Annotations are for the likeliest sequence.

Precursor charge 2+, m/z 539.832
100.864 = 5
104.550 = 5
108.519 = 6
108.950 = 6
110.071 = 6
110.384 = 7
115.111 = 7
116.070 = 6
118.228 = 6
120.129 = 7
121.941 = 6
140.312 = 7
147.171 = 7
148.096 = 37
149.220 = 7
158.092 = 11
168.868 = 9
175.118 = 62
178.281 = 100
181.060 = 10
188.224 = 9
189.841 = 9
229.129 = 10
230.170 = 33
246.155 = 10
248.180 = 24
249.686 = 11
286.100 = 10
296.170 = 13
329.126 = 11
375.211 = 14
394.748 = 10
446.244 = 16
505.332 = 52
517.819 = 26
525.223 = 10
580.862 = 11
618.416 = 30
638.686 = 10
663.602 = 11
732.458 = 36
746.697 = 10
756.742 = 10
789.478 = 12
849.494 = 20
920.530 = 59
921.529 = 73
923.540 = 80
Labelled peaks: 158.09 -> y1-17, 175.12 -> y1, 229.13 -> y2-17, 230.17 -> intact tag, 246.16 -> y2, 505.33 -> b2, 618.42 -> b3, 732.46 -> b4
Leading candidate: K[TMT6plex]FLNTAR 60%

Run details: Species in the dataset: Canis lupus familiaris and Angiostrongylus vasorum. Sample conditions: material: plasma (citrate); health: healthy; tmt channels: Angiostrongylus vasorum ESP-treated and PBS control, 5 dogs each; extract: post-polymer N-terminal peptides (TAILS). The proteins had been digested by trypsin. Spectra were recorded on Orbitrap Fusion Lumos using HCD fragmentation.